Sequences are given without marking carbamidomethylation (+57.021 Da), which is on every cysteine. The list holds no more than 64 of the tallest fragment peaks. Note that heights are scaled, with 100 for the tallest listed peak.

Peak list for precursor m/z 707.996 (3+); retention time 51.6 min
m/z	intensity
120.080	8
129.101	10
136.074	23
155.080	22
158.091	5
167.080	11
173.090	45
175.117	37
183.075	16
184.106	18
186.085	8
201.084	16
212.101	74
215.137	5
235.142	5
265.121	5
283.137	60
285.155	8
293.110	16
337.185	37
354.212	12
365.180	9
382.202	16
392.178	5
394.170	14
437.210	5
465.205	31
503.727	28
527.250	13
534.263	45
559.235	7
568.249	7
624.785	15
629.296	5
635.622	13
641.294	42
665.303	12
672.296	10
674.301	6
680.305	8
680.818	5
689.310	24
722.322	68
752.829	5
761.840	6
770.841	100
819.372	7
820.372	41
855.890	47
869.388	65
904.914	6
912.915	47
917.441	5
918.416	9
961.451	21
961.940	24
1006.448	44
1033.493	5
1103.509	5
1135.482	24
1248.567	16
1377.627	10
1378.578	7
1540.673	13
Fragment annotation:
175.117	y1
437.210	y3
534.263	y4
665.303	y5
722.322	y6
869.388	y7
1006.448	y8
503.727	y8++
1135.482	y9
568.249	y9++
1248.567	y10
624.785	y10++
1377.627	y11
689.310	y11++
1540.673	y12
770.841	y12++
820.372	y13++
855.890	y14++
912.915	y15++
961.451	y16++
641.294	y16+++
201.084	b2
158.091	y1-NH3
559.235	y9-H2O++
680.305	y11-H2O++
761.840	y12-H2O++
183.075	b2-H2O
394.170	b4-H2O
465.205	b5-H2O
173.090	a2
184.106	internal-PN-CO
186.085	internal-NA
212.101	internal-PN
283.137	internal-APN
285.155	internal-NAV
293.110	internal-YE
382.202	internal-PNAV
392.178	internal-VYE
120.080	imm. F
136.074	imm. Y
Leading candidate: EAPNAVYELEHFGMPFDR 99%
Mods: none | Intensity explained: 82% | Backbone bonds with an ion: 15 of 17 | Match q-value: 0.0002 | Stretches of unproven order: E1-A2, F16-D17

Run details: Peptides were generated by digestion with trypsin. The mass spectrometer used was Orbitrap Exploris 480, with HCD as the fragmentation method.